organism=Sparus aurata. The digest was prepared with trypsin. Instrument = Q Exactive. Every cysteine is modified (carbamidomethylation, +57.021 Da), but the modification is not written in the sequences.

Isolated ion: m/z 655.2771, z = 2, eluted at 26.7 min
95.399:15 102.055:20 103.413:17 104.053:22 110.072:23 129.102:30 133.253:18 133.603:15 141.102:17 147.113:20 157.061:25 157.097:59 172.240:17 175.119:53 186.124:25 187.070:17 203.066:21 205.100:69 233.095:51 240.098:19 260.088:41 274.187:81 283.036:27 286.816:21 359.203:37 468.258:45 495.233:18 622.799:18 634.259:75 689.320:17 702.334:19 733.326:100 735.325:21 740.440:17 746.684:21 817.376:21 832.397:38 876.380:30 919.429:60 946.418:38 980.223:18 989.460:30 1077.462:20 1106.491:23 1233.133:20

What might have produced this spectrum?
TMMEQNGEDVR (confident)

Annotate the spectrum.
  102.055 imm(E)
  104.053 imm(M)
  175.119 y1
  205.100 a2
  233.095 b2
  274.187 y2
  689.320 y6
  817.376 y7
  946.418 y8
  1077.462 y9